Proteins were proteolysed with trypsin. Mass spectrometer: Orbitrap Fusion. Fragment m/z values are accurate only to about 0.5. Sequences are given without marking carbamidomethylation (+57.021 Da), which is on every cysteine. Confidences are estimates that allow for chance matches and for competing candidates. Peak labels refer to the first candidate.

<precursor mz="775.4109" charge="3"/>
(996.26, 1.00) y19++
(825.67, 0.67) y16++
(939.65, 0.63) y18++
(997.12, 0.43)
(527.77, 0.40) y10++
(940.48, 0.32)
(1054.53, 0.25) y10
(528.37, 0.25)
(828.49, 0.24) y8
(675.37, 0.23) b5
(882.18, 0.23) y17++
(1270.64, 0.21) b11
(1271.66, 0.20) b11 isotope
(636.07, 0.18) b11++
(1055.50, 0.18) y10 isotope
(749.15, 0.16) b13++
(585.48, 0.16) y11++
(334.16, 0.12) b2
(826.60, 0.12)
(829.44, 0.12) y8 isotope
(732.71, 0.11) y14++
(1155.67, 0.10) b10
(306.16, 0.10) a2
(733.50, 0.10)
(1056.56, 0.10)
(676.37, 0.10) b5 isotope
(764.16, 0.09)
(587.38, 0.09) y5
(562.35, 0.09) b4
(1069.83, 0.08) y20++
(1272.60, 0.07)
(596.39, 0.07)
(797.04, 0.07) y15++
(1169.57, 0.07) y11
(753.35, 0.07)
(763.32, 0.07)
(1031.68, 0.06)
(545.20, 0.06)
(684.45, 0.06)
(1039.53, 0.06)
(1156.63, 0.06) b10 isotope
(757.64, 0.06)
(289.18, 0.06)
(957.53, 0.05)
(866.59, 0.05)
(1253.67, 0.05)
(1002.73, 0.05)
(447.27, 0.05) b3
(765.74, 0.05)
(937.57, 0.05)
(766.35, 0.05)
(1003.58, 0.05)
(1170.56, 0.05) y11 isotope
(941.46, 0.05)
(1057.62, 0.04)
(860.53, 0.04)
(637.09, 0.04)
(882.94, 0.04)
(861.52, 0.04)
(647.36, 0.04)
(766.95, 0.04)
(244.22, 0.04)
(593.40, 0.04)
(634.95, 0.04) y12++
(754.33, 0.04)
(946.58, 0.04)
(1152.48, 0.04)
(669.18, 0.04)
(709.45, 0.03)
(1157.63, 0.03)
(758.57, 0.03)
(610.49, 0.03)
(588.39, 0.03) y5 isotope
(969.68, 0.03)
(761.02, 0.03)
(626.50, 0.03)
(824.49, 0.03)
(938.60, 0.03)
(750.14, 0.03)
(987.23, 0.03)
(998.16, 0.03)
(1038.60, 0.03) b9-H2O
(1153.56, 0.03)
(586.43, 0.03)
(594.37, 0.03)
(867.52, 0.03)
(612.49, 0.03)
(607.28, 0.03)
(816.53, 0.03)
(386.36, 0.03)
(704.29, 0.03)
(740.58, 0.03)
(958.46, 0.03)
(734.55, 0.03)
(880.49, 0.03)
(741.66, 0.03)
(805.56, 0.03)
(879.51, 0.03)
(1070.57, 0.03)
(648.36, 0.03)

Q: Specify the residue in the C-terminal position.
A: Lysine, symbol K.

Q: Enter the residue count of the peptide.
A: Peptide length = 21 residues.

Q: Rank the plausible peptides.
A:
1. WFLDIGKPVVDPEGPSPELTK: 0.99

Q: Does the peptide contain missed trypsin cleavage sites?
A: Count: 0.